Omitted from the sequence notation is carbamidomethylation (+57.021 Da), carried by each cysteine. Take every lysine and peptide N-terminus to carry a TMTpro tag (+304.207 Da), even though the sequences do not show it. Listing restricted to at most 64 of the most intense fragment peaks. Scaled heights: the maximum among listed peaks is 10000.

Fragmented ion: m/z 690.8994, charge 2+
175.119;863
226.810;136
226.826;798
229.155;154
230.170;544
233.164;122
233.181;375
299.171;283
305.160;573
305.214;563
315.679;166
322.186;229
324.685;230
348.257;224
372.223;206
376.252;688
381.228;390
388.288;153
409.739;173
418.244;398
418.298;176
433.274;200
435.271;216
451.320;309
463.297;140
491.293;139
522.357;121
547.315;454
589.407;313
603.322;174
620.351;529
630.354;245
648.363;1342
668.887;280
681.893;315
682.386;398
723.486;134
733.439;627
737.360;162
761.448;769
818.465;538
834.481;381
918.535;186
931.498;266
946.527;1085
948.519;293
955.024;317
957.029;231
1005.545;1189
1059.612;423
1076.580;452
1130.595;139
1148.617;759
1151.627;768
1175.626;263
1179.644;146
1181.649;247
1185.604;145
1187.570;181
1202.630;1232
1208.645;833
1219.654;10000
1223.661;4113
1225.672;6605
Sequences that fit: {"AGNTIGQLFR": "85%", "AGNTLGQLFR": "15%"}
The I/L forms fit the peaks equally well.
PTMs: only the fixed ones
Formula: C55[13C]7H102N16[15N]2O17
Monoisotopic mass: 1379.7846 Da
Precursor mass error: -0.2 ppm
Matched intensity: 30%
Backbone bonds with an ion: 9 of 9
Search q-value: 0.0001
Measured neutral mass: 1379.784 Da
Explained peaks (first sequence):
mz,ion
175.119,y1
299.171,int IGQ
305.160,y2-NH3
305.214,tag ion
322.186,y2
348.257,a1
376.252,b1
418.244,y3-NH3
433.274,b2
435.271,y3
547.315,b3
603.322,y5-NH3
620.351,y5
630.354,b4-H2O
648.363,b4
681.893,precursor-H2O(2+)
682.386,precursor-NH3(2+)
733.439,y6
761.448,b5
818.465,b6
834.481,y7
918.535,a7
931.498,y8-NH3
946.527,b7
948.519,y8
1005.545,y9
1059.612,b8

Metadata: Peptides were produced with trypsin as the protease. Spectra from Orbitrap Fusion Lumos.